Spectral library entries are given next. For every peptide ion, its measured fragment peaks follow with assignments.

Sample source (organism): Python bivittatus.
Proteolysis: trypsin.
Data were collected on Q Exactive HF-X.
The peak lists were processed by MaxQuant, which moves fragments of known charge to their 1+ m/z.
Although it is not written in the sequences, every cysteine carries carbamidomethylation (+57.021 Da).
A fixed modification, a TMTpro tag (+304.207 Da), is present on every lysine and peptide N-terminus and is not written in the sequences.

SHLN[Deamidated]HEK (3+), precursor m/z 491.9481
110.072   957 immonium H
175.119   55
210.078   97
225.098   124 internal N[Deamidated]H-CO
230.170   128
253.093   149 internal N[Deamidated]H
267.108   88 internal HE
305.214   143 cleaved tag
323.225   65
366.176   72 internal HLN[Deamidated]
388.288   89
392.246   283 b1+
451.320   606 y1+
501.310   352 a2+
511.295   69 b2-H2O+
521.266   59
529.305   670 b2+
557.286   68
562.351   72 y2-H2O+
563.294   120
580.362   579 y2+
614.394   59 a3+
642.389   161 b3+
658.855   71
717.420   670 y3+
757.416   999 b4+
832.447   252 y4+
866.478   209 a5+
894.474   222 b5+
1023.516   148 b6+
1135.535   63
1153.551   93
1157.573   69
1163.594   60
1165.590   67
1295.672   84
1300.694   177
1313.692   251
1318.710   267
1455.817   94
Chance of being right: 0.99

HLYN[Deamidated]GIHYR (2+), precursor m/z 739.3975
110.072   107 immonium H
158.092   65 y1-NH3+
175.119   610 y1+
218.126   93
230.170   50
301.163   74
305.161   133
305.214   52 cleaved tag
319.173   47
322.187   78
372.237   47
390.247   68
400.231   134
414.278   83 a1+
418.241   109
421.255   52
442.273   157 b1+
547.299   60
555.358   71 b2+
565.310   48
582.336   49
583.319   50
628.321   58 y5-NH3+
645.347   855 y5+
650.360   59
679.388   106
695.395   179
704.384   52
705.368   114
721.410   175
722.394   999
760.374   197 y6+
833.448   150 b4+
923.438   92 y7+
1036.521   106 y8+
1140.612   47 b7+
1299.624   53
1304.644   129
1316.649   290
1321.665   521
Chance of being right: 0.99

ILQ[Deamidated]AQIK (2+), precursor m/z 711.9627
230.170   177
232.177   30
233.180   63
305.214   208 cleaved tag
388.289   30
390.303   223 a1+
418.298   494 b1+
442.230   35 internal LQ[Deamidated]AQ
451.320   370 y1+
531.383   190 b2+
564.404   195 y2+
606.375   26
627.393   23
632.430   30 a3+
660.425   296 b3+
675.436   47 y3-NH3+
692.463   130 y3+
731.462   201 b4+
748.489   51
763.500   220 y4+
764.393   40
831.526   51 a5+
845.491   24
850.506   24
859.521   371 b5+
874.529   23
892.543   121 y5+
944.612   25 a6+
972.604   187 b6+
1005.626   225 y6+
1038.633   32
1118.710   63
1190.744   35
1193.754   61
1244.761   46
1249.776   84
1262.781   426
1266.795   892
1404.908   37
1422.917   999 precursor+
Chance of being right: 0.99

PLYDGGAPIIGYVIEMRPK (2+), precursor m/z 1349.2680
138.055   14
230.170   66
305.215   67 cleaved tag
451.320   31 y1+
487.356   58 a2+
515.351   124 b2+
548.373   63 y2+
650.420   35 a3+
678.414   75 b3+
704.475   18 y3+
793.441   223 b4+
835.514   112 y4+
850.464   37 b5+
907.484   105 b6+
950.527   66 a7+
964.556   34 y5+
978.521   236 b7+
1077.641   40 y6+
1160.666   14 a9+
1176.711   34 y7+
1188.660   56 b9+
1301.743   44 b10+
1396.794   140 y9+
1509.878   76 y10+
1720.015   356 y12+
1791.049   31 y13+
1848.077   35 y14+
1905.095   345 y15+
2021.123   64
2151.168   33
2183.186   54 y17+
2266.232   18
2296.267   15 y18+
2393.333   21
2468.366   15
2525.384   15
2537.403   67
2542.417   291
2679.516   90
2697.528   999 precursor+
Chance of being right: 0.99